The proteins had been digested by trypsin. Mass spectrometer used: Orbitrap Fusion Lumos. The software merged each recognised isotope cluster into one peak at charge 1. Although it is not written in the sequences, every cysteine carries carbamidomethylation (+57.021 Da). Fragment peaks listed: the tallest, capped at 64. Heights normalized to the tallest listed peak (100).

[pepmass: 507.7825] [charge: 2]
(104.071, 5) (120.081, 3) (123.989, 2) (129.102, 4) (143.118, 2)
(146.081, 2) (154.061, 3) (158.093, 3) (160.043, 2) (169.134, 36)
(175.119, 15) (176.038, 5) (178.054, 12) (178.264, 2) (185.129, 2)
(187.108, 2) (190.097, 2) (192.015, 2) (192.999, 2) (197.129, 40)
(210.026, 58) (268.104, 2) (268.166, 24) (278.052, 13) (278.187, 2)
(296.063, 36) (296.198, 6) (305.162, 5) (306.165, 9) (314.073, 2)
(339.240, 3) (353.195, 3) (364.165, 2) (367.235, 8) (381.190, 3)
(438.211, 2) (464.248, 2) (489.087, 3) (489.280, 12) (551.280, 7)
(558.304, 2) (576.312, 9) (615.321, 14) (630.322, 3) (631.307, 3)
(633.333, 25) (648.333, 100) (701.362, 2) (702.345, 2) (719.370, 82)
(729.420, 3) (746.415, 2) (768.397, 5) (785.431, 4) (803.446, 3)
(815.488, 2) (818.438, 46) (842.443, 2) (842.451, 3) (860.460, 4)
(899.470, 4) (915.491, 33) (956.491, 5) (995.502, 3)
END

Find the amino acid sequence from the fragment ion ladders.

From precursor m/z 507.7825 and charge 2+, the neutral mass comes to 1013.550 Da.

In the y series, reading runs from the C-terminus and begins at water plus a proton (19.018):
y1 175.119: +156.101 = R
y? 464.248: +289.129 = a gap, left open
y? 551.280: +87.032 = S
y? 648.333: +97.053 = P
y? 719.370: +71.037 = A
y? 818.438: +99.068 = V
y? 915.491: +97.053 = P
From: last y ion; to: whole peptide (MH+); difference: 99.07 = V

Here is the b series, read from the N-terminus and starting from a proton (1.007):
b2 197.129: +196.122 = possibly P + V (order not shown)
b3 296.198: +99.069 = V
b4 367.235: +71.037 = A

Sequence with mass gaps: VPVAPS<289.129>R.

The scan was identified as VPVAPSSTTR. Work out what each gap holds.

Gap 289.129 -> STT (289.127)
Calculated mass 1013.551 Da; observed 1013.550 Da.

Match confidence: 0.99
Assigned peaks: 648.333 = y6; 719.370 = y7; 818.438 = y8; 197.129 = b2; 169.134 = a2; 915.491 = y9; 268.166 = internal-PVA; 175.119 = y1; 367.235 = b4; 551.280 = y5; 296.198 = b3; 631.307 = y6-NH3; 339.240 = a4; 158.093 = y1-NH3; 630.322 = y6-H2O; 702.345 = y7-NH3; 278.187 = b3-H2O; 464.248 = y4; 701.362 = y7-H2O